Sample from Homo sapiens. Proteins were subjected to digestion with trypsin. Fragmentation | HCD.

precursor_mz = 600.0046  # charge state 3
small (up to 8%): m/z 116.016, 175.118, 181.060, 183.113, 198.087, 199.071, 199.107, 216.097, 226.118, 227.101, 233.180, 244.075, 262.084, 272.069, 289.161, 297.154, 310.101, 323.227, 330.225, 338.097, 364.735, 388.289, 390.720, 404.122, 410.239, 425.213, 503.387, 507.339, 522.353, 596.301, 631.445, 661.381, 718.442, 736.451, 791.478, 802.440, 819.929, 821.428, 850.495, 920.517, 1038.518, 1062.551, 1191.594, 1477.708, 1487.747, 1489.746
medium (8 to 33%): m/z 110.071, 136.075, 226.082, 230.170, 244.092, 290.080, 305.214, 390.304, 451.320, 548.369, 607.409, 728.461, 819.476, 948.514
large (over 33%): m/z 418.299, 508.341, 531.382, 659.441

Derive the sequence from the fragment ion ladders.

In neutral form, the 3+ precursor at m/z 600.0046 has a mass of 1796.992 Da.

y series, read from the C-terminus, beginning at water plus a proton (19.018):
y1 451.320: +432.302 = K(+304.21)
y2 508.341: +57.021 = G
y3 607.409: +99.068 = V
y4 736.451: +129.042 = E
y5 850.495: +114.044 = N
MH+ minus the last y ion: 947.50 = an unresolved gap

Beginning at a proton (1.007), read the b ions from the N-terminus:
b1 418.299: +417.292 = L/I with the terminal +304.21
b2 531.382: +113.083 = L/I
b3 659.441: +128.059 = Q
b4 819.476: +160.035 = C(+57.02)
b5 948.514: +129.038 = E
b6 1062.551: +114.037 = N
b7 1191.594: +129.043 = E
From: last b ion; to: whole peptide (MH+ - H2O); difference: 588.39 = tentatively K(+304.21) + R, order unknown

The peptide (tmtpro)-LIQC(cam)ENEVGK(tmtpro) is the match, with a theoretical mass of 1796.995 Da. Note that the steps do not separate L from I.

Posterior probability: 99%
Ion assignments:
* 216.097 = internal EN-CO
* 226.082 = internal EN-H2O
* 244.092 = internal EN
* 262.084 = internal C(cam)E-CO
* 272.069 = internal C(cam)E-H2O
* 290.080 = internal C(cam)E
* 305.214 = intact tag
* 390.304 = a1
* 404.122 = internal C(cam)EN
* 418.299 = b1
* 451.320 = y1
* 503.387 = a2
* 508.341 = y2
* 531.382 = b2
* 607.409 = y3
* 631.445 = a3
* 659.441 = b3
* 718.442 = y4-H2O
* 736.451 = y4
* 791.478 = a4
* 802.440 = b4-NH3
* 819.476 = b4
* 850.495 = y5
* 920.517 = a5
* 948.514 = b5
* 1062.551 = b6
* 1191.594 = b7